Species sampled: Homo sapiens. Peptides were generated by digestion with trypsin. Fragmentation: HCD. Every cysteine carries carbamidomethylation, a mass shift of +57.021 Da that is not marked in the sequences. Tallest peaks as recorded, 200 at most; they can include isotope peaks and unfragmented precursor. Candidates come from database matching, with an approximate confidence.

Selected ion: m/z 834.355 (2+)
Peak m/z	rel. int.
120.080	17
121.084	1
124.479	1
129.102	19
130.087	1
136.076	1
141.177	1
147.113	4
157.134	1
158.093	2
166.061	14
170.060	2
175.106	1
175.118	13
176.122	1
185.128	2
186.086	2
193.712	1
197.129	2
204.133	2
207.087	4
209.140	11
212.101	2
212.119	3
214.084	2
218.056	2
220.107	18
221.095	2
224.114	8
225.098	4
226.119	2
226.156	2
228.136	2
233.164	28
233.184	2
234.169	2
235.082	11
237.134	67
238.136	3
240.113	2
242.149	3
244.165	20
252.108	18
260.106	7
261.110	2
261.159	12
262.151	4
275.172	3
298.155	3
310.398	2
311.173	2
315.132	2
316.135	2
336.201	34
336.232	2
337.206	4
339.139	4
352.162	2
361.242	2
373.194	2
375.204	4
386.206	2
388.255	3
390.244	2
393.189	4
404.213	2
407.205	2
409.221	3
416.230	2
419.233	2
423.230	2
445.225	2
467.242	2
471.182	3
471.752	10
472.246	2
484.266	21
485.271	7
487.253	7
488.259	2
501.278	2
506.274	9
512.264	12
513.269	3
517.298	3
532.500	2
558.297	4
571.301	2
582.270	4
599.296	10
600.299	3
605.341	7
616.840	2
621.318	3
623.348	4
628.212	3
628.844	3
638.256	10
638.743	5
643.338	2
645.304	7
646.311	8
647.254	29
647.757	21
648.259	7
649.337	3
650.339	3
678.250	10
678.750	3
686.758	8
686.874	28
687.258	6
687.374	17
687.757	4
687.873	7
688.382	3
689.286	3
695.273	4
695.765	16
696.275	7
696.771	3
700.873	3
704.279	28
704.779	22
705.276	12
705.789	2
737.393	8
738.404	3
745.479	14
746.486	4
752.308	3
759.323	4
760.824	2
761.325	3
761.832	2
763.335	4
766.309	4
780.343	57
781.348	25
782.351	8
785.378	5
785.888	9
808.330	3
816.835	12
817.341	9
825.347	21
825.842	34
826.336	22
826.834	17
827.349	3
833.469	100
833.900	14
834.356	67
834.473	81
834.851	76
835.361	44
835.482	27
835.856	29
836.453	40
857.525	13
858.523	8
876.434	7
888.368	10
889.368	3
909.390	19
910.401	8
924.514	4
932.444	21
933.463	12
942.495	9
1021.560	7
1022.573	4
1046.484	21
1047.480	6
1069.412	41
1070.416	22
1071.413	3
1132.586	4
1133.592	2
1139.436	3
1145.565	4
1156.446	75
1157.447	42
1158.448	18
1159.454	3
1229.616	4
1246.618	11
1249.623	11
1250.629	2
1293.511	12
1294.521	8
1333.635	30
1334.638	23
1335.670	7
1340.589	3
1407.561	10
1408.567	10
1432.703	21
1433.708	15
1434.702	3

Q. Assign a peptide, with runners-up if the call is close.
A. FINHSCEPNCFSR
Assignment confidence: 99%

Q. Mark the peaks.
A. 175.118 y1, 262.151 y2, 409.221 y3, 780.343 y6, 909.390 y7, 1069.412 y8, 1156.446 y9, 1293.511 y10, 647.254 y10++, 1407.561 y11, 704.279 y11++, 760.824 y12++, 261.159 b2, 375.204 b3, 512.264 b4, 599.296 b5, 759.323 b6, 888.368 b7, 158.093 y1-NH3, 1139.436 y9-NH3, 638.256 y10-H2O++, 638.743 y10-NH3++, 695.765 y11-NH3++, 752.308 y12-NH3++, 582.270 b5-NH3, 695.273 b11-NH3++, 233.164 a2, 484.266 a4, 571.301 a5, 825.347 precursor-H2O++, 825.842 precursor-NH3++, 834.356 precursor++, 207.087 int HS-H2O, 212.101 int PN, 224.114 int NH-CO, 225.098 int HS, 228.136 int IN, 252.108 int NH, 339.139 int NHS, 120.080 immonium F, 121.084 immonium F iso1, 176.122 y1 iso1, 234.169 a2 iso1, 485.271 a4 iso1, 513.269 b4 iso1, 600.299 b5 iso1, 647.757 y10++ iso1, 648.259 y10++ iso2, 704.779 y11++ iso1, 705.276 y11++ iso2, 761.325 y12++ iso1, 761.832 y12++ iso2, 781.348 y6 iso1, 782.351 y6 iso2, 834.851 precursor++ iso1, 889.368 b7 iso1, 910.401 y7 iso1, 1070.416 y8 iso1, 1071.413 y8 iso2, 1157.447 y9 iso1, 1158.448 y9 iso2, 1159.454 y9 iso3, 1294.521 y10 iso1, 1408.567 y11 iso1
Probable co-eluting peptide: VHVSTVNPNYAGGEPK (2+, m/z 834.92): 147.113 y1, 237.134 b2, 244.165 y2, 336.201 b3, 487.253 y5, 623.348 b6, 737.393 b7, 932.444 y9, 1046.484 y10, 1145.565 y11, 1333.635 y13, 1432.703 y14